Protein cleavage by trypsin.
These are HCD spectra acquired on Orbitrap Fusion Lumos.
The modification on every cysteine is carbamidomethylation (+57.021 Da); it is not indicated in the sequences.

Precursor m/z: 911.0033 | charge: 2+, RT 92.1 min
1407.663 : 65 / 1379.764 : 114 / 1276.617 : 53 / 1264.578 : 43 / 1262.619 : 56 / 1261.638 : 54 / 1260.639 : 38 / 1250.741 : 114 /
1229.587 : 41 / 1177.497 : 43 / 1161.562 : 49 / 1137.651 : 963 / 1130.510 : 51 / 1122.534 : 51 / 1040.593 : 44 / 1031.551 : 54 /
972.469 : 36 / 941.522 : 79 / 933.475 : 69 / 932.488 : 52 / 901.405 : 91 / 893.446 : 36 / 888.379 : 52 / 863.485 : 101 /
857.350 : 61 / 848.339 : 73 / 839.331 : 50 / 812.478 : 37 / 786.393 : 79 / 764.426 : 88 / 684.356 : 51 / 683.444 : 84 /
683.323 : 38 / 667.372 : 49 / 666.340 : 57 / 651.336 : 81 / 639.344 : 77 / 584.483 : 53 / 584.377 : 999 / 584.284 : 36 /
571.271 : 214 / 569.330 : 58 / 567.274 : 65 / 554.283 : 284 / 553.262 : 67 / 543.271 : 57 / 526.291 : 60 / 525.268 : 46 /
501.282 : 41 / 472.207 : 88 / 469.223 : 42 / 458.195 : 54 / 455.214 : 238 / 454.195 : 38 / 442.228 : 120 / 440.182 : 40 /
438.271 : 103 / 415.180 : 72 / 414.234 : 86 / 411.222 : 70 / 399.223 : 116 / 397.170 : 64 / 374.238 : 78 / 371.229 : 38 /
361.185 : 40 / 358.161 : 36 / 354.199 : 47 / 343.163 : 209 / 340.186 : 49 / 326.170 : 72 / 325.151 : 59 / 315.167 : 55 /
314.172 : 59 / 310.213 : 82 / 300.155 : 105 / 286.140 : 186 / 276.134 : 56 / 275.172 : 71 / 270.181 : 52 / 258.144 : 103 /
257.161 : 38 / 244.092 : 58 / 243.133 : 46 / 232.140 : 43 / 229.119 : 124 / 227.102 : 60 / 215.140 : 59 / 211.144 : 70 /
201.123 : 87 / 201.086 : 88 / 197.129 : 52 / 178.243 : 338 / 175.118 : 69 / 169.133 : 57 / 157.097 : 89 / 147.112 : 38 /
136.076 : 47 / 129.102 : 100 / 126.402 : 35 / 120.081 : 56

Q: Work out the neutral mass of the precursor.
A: 1819.992 Da, calculated as (m/z − 1.00728) × 2.

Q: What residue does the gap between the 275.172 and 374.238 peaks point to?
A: Observed difference: 99.066. Matching residue: valine (V). Residue mass: 99.068.

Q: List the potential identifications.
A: GDLGVEIPVEEVPLVQK (99%)

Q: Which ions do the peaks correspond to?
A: 147.112 [y1], 275.172 [y2], 374.238 [y3], 584.377 [y5], 683.444 [y6], 812.478 [y7], 941.522 [y8], 1040.593 [y9], 1137.651 [y10], 569.330 [y10 2+], 1250.741 [y11], 1379.764 [y12], 286.140 [b3], 343.163 [b4], 442.228 [b5], 571.271 [b6], 684.356 [b7], 129.102 [y1-H2O], 257.161 [y2-H2O], 325.151 [b4-H2O], 553.262 [b6-H2O], 666.340 [b7-H2O], 258.144 [a3], 315.167 [a4], 414.234 [a5], 157.097 [internal-GV], 169.133 [internal-PV-CO], 197.129 [internal-PV], 201.123 [internal-DL-CO], 211.144 [internal-IP], 215.140 [internal-EI-CO], 229.119 [internal-DL], 243.133 [internal-EI], 270.181 [internal-LGV], 310.213 [internal-IPV], 326.170 [internal-PVE], 340.186 [internal-EIP], 358.161 [internal-VEE], 399.223 [internal-LGVE], 438.271 [internal-PLVQ], 455.214 [internal-PVEE], 554.283 [internal-PVEEV], 651.336 [internal-PVEEVP]

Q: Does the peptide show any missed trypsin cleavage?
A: No, none.

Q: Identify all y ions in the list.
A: y1, y2, y3, y5, y6, y7, y8, y9, y10, y11 and y12.